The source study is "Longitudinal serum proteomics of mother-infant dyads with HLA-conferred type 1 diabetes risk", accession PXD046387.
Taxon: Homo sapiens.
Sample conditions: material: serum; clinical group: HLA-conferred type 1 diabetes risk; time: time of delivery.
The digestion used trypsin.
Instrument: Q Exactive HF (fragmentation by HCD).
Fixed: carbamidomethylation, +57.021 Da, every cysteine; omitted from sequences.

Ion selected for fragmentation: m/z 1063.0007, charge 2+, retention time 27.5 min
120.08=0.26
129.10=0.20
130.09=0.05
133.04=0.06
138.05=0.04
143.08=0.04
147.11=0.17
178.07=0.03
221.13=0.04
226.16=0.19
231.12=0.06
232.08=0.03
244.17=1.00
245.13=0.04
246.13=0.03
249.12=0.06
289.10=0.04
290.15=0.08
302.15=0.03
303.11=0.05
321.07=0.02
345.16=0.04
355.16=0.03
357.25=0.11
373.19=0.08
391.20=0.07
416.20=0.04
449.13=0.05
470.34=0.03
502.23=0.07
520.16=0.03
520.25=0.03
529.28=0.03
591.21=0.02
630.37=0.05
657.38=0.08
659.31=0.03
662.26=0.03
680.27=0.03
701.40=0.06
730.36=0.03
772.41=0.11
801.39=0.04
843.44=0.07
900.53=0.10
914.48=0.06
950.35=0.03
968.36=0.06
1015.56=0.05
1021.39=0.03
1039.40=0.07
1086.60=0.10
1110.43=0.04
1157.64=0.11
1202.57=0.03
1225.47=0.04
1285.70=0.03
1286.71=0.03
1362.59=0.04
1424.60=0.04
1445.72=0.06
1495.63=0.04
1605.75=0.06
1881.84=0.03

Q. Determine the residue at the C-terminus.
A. Lysine, written K.

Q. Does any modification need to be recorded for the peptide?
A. The answer is no.

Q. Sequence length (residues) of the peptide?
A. 19 residues in total.

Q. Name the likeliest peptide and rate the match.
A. AAFTECCQAADKAACLLPK, 99%

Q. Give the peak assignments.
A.
| m/z | ion |
|---|---|
| 244.17 | y2+ |
| 120.08 | imm F |
| 129.10 | y1-H2O+ |
| 226.16 | y2-H2O+ |
| 147.11 | y1+ |
| 357.25 | y3+ |
| 1157.64 | y11+ |
| 1086.60 | y10+ |
| 900.53 | y8+ |
| 290.15 | b3+ |
| 373.19 | b4-H2O+ |
| 391.20 | b4+ |
| 1039.40 | b9+ |
| 502.23 | b5-H2O+ |
| 249.12 | int FT |
| 1605.75 | y14+ |
| 133.04 | imm C(cam) |
| 968.36 | b8+ |
| 1445.72 | y13+ |
| 701.40 | y6+ |
| 130.09 | y1-NH3+ |
| 1015.56 | y9+ |
| 630.37 | y5+ |
| 303.11 | int AAC |
| 449.13 | int CCQ |
| 1225.47 | b11+ |
| 143.08 | b2+ |
| 1110.43 | b10+ |
| 345.16 | int ACL |
| 289.10 | int CQ |
| 1495.63 | b14+ |
| 416.20 | int AACL |
| 221.13 | int FT-CO |
| 1424.60 | b13+ |
| 232.08 | int AC |
| 520.16 | int CCQA |
| 950.35 | b8-H2O+ |
| 520.25 | b5+ |
| 1286.71 | y12+ isotope |
| 1285.70 | y12+ |
| 662.26 | b6-H2O+ |
| 680.27 | b6+ |
| 470.34 | y4+ |
| 1881.84 | b17+ |
| 1021.39 | b9-H2O+ |
| 321.07 | int CC |

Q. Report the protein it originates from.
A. Albumin (ALB, P02768), residues 187 to 205.

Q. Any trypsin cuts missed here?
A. n = 1; after K12.

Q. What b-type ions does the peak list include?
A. b2, b3, b4, b5, b6, b8, b9, b10, b11, b13, b14 and b17.

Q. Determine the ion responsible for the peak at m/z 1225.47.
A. At m/z 1225.47: b11+, corresponding to the first 11 residues (AAFTECCQAAD), charge 1+.